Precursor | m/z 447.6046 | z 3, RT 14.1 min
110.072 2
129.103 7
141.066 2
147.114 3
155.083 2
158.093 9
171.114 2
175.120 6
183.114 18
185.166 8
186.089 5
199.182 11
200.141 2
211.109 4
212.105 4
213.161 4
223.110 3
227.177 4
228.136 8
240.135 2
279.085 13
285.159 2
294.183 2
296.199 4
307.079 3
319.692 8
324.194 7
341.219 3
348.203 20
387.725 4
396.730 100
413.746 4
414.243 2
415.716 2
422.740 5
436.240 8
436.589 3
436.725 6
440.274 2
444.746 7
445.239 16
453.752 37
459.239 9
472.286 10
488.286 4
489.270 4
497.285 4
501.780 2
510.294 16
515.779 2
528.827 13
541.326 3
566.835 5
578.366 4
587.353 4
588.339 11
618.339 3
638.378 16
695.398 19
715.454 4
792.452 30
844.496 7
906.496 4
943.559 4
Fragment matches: 147.114: y1 +K; 488.286: y4 +NQV; 587.353: y5 +V; 294.183: y5 2+; 715.454: y6 +K; 844.496: y7 +E; 943.559: y8 +V; 472.286: y8 2+; 528.827: y9 2+ +L; 578.366: y10 2+ +V; 186.089: b2 +NA; 285.159: b3 +V; 129.103: y1-H2O; 413.746: y7-H2O 2+; 414.243: y7-NH3 2+; 158.093: a2
Candidates, best first: {"NAVLVEKVNQVK": "high, 99%"}
Chemical formula: C59H105N17O18 | Precursor error: +7.2 ppm | Bond coverage: 8 of 11 | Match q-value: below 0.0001

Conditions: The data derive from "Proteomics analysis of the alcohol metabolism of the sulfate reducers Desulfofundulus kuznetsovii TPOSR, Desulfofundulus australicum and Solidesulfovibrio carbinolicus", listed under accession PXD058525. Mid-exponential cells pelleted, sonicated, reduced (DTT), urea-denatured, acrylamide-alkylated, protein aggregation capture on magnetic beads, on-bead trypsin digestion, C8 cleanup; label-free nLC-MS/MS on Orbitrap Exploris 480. Sample details: material: cells; genotype: wild type; treatment: electron donor: ethanol; dose: 20 mM; medium: sulfate basal medium with cobalt and vitamin B12; time: mid-exponential phase. Proteins were cut into peptides with trypsin. MS2 spectra: HCD, acquired on Orbitrap Exploris 480.